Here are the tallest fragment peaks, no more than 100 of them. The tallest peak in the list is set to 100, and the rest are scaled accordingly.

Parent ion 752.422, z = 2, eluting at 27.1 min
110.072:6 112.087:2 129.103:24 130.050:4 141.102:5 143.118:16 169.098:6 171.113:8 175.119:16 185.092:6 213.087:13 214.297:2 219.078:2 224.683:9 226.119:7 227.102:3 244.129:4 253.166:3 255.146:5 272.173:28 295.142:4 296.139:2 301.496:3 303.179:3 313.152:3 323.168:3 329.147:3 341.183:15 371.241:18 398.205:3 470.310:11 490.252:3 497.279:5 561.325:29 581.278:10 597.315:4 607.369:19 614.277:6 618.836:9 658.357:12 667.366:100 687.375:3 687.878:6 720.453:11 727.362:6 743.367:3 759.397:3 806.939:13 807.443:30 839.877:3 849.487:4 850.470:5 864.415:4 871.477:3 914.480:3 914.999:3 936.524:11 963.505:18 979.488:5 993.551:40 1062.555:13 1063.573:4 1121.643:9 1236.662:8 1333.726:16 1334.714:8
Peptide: AVPDKGSELHVVPR
Assignment confidence: 99%
Molecular formula: C66H110N20O20
Explained intensity: 64%
Backbone bonds with an ion: 11 of 13
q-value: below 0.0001
Peak identities: [(175.119, "y1+"), (272.173, "y2+"), (371.241, "y3+"), (470.310, "y4+"), (607.369, "y5+"), (720.453, "y6+"), (936.524, "y8+"), (993.551, "y9+"), (497.279, "y9++"), (1121.643, "y10+"), (561.325, "y10++"), (1236.662, "y11+"), (618.836, "y11++"), (1333.726, "y12+"), (667.366, "y12++"), (171.113, "b2+"), (255.146, "y2-NH3+"), (658.357, "y12-H2O++"), (143.118, "a2+"), (185.092, "int. PD-CO"), (213.087, "int. PD"), (244.129, "int. DK"), (341.183, "int. PDK"), (398.205, "int. PDKG"), (614.277, "int. PDKGSE"), (110.072, "imm. H"), (112.087, "imm. R-NH3")]

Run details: Origin (species): Streptomyces peucetius subsp. caesius. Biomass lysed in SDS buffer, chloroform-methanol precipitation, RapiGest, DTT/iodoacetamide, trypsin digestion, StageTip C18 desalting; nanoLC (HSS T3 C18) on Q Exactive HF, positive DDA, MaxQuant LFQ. Protein digestion was performed with trypsin. Instrument: Q Exactive HF, HCD.